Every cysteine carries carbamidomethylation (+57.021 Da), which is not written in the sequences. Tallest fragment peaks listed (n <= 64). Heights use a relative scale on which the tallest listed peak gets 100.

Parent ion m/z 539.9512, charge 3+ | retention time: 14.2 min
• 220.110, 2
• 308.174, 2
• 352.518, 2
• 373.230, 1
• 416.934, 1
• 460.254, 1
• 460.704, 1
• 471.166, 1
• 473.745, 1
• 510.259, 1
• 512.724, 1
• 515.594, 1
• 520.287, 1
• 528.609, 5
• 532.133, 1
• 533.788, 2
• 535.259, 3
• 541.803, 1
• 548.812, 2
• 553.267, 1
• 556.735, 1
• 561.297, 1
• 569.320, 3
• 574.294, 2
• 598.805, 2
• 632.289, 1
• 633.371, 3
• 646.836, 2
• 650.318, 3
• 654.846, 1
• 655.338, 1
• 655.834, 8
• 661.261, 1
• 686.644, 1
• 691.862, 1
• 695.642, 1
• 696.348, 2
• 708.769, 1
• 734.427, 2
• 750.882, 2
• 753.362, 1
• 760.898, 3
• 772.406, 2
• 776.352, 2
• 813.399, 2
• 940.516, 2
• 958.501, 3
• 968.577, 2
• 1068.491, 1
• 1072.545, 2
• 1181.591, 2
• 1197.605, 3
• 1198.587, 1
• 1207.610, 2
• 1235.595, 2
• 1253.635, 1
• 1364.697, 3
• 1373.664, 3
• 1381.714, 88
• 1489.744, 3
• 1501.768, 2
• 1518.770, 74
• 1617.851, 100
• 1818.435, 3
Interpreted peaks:
* 553.267 = y4
* 650.318 = y5
* 813.399 = y6
* 1197.605 = y9
* 655.834 = y10++
* 1381.714 = y11
* 1518.770 = y12
* 308.174 = b3
* 654.846 = b11++
* 535.259 = y4-H2O
* 646.836 = y10-H2O++
* 1364.697 = y11-NH3
* 1501.768 = y12-NH3
* 750.882 = y12-H2O++
* 1617.851 = precursor
Hits:
1. VHAILDRYPENYK: 0.99
PTMs: none; Calculated mass: 1616.8311 Da; Error: +0.4 ppm; Cleavages seen: 8 of 12; Precursor neutral mass: 1616.832 Da; Order not shown by the fragments: L5-R7, E10-N11, Y12-K13

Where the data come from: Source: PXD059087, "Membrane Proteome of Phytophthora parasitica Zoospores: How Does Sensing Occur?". Sample: Phytophthora nicotianae. Experimental condition: material: zoospore flagella membrane fraction; time: zoospore stage; medium: V8 liquid medium, then 2% water agar for 7 days, zoospores released in water; extract: membrane-enriched (Mem-PER), SDS-PAGE gel band in-gel tryptic digest. Proteolysis: trypsin. The peptides were measured on timsTOF Pro.